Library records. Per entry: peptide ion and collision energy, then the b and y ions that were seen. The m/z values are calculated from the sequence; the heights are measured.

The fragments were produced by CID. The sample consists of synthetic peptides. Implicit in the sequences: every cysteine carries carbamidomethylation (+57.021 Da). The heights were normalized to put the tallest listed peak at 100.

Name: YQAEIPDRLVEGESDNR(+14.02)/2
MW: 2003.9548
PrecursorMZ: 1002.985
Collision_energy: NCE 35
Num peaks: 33
292.129 2 b2
303.178 24 y2
363.166 1 b3
492.209 2 b4
505.237 8 y4
594.802 22 y10++
605.293 5 b5
634.279 1 y5
686.349 1 b12++
691.301 30 y6
700.842 4 y12++
702.346 4 b6
757.384 26 y13++
817.373 2 b7
820.343 3 y7
821.905 3 y14++
851.900 1 b15++
857.424 6 y15++
908.921 2 b16++
919.412 4 y8
921.453 2 y16++
973.474 5 b8
1032.496 4 y9
1086.558 3 b9
1185.626 8 b10
1188.597 11 y10
1303.624 2 y11
1314.669 40 b11
1371.690 3 b12
1400.676 1 y12
1500.733 19 b13
1702.792 100 b15
1816.835 6 b16

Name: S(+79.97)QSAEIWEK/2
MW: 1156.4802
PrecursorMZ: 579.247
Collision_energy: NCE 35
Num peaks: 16
276.155 34 y2
288.163 2 y4++
296.064 42 b2
352.684 3 y5++
383.096 19 b3
388.203 4 y6++
454.133 24 b4
462.235 100 y3
495.748 17 y8++
696.260 38 b6
704.361 64 y5
775.398 44 y6
862.430 87 y7
882.339 18 b7
990.489 3 y8
1011.382 20 b8

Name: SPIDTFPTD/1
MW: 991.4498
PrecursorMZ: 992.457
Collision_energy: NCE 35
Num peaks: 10
332.145 9 y3
413.203 12 b4
479.214 14 y4
514.251 11 b5
580.261 3 y5
661.319 100 b6
695.288 4 y6
758.372 4 b7
808.372 1 y7
859.420 11 b8

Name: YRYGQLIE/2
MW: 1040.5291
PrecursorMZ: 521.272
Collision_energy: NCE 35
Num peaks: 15
148.060 4 y1
261.145 16 y2
270.632 1 b4++
320.172 13 b2
374.229 5 y3
391.203 18 b6++
439.740 43 y7++
447.745 100 b7++
483.235 2 b3
502.287 1 y4
540.257 2 b4
668.315 13 b5
722.372 15 y6
781.399 46 b6
894.483 58 b7

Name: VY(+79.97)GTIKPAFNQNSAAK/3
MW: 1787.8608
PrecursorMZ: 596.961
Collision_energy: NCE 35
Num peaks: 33
218.150 2 y2
289.187 1 y3
343.105 22 b2
376.219 3 y4
400.127 5 b3
420.207 3 b7++
440.220 3 y8++
455.725 3 b8++
475.738 1 y9++
490.262 8 y5
501.174 13 b4
524.265 38 y10++
529.260 3 b9++
586.281 9 b10++
588.312 35 y11++
614.259 10 b5
618.321 8 y6
644.854 10 y12++
650.310 4 b11++
695.378 5 y13++
707.332 3 b12++
723.889 100 y14++
732.363 14 y7
742.354 8 b6
750.848 2 b13++
786.366 3 b14++
821.885 4 b15++
839.406 1 b7
845.403 47 y15++
879.432 12 y8
910.443 2 b8
950.469 4 y9
1047.522 21 y10

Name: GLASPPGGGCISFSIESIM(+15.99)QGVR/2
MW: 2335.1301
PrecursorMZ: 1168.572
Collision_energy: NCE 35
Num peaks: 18
606.303 2 y5
806.419 4 y7
935.461 4 y8
955.959 2 y18++
967.467 3 b11
1004.485 100 y19++
1048.546 19 y9
1083.520 3 y21++
1135.578 5 y10
1201.567 2 b13
1282.646 2 y11
1369.678 6 y12
1401.683 2 b15
1482.762 1 y13
1530.726 2 b16
1699.814 1 y15
1730.842 1 b18
1910.910 3 y18